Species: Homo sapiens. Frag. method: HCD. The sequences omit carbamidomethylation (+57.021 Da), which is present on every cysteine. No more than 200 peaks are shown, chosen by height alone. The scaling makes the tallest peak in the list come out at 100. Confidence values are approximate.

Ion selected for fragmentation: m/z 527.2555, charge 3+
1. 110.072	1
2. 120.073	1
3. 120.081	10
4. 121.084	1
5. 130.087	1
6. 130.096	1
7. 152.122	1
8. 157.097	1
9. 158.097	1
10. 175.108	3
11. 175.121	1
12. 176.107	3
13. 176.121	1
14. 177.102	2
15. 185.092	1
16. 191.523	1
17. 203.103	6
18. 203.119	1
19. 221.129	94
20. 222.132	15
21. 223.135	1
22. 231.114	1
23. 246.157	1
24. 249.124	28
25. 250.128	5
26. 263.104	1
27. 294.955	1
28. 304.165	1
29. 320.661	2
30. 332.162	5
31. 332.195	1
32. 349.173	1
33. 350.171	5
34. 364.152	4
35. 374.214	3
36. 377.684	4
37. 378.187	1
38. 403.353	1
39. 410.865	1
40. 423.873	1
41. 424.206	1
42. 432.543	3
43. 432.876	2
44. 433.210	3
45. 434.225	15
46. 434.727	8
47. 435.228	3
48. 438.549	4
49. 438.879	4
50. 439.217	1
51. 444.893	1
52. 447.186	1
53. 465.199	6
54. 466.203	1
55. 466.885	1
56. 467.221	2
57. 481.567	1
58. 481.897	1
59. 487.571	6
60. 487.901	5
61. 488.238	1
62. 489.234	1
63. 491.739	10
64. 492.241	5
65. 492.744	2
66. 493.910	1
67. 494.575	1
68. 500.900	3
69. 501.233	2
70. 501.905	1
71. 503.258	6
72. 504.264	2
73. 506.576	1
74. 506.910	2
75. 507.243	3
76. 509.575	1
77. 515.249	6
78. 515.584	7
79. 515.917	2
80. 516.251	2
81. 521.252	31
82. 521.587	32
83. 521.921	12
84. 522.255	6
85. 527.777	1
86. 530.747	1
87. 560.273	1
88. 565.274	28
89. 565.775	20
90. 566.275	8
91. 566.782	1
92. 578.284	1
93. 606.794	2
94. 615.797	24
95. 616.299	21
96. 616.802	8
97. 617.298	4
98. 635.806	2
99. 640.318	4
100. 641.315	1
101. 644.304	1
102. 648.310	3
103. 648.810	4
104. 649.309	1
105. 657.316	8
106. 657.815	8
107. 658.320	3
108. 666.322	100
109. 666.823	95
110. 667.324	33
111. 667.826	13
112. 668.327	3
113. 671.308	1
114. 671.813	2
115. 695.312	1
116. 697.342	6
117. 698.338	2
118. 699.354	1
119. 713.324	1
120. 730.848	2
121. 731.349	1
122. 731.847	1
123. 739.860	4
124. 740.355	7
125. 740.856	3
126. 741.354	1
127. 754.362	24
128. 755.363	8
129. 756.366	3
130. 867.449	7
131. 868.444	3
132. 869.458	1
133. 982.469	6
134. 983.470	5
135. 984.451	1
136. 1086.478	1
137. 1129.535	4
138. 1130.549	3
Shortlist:
  TFTTFDLGGHEQAR (prob. 99%)
Molecular formula: C69H102N20O23; Calculated monoisotopic mass: 1578.7427 Da; Error: +1.3 ppm; Explained intensity: 87%; Backbone bonds with an ion: 13 of 13; Organism: Homo sapiens; Neutral mass: 1578.745 Da; Order not shown by the fragments: none
Assigned peaks:
ion	m/z
y12²⁺	666.32
y12²⁺ 13C	666.82
a2	221.13
y12²⁺ 13C2	667.32
p-H2O³⁺ 13C	521.59
p-H2O³⁺	521.25
b2	249.12
y10²⁺	565.27
y11²⁺	615.80
y7	754.36
y11²⁺ 13C	616.30
y10²⁺ 13C	565.78
a2 13C	222.13
y8²⁺	434.23
y12²⁺ 13C3	667.83
p-H2O³⁺ 13C2	521.92
y9²⁺	491.74
imm. F	120.08
y7 13C	755.36
y11²⁺ 13C2	616.80
y8²⁺ 13C	434.73
y12-H2O²⁺	657.32
y10²⁺ 13C2	566.28
y12-H2O²⁺ 13C	657.82
y8	867.45
p-H2O³⁺ 13C3	522.26
int(TTFD)	465.20
y6	697.34
y4	503.26
y9	982.47
int(TT)	203.10
y9²⁺ 13C	492.24
y9 13C	983.47
b2 13C	250.13
b3-H2O	332.16
b3	350.17
y7²⁺	377.68
y5	640.32
int(TFD)	364.15
y10	1129.54
y13²⁺	739.86
y11²⁺ 13C3	617.30
b4-H2O	433.21
y12-H2O²⁺ 13C2	658.32
y7 13C2	756.37
y3	374.21
y8²⁺ 13C2	435.23
int(TT-CO)	175.11
y6 13C	698.34
y9²⁺ 13C2	492.74
y13-H2O²⁺	730.85
y11-H2O²⁺	606.79
y5²⁺	320.66
y4 13C	504.26
y2	246.16
int(HEQA)	466.20
int(TT-H2O)	185.09
y13-H2O²⁺ 13C	731.35
b6-H2O	695.31
a2 13C2	223.14
y6²⁺	349.17
y13-H2O²⁺ 13C2	731.85
y1	175.12
b2-H2O	231.11
y10²⁺ 13C3	566.78
y7²⁺ 13C	378.19
imm. F 13C	121.08
b6	713.32
y11³⁺	410.87
int(FD)	263.10
imm. H	110.07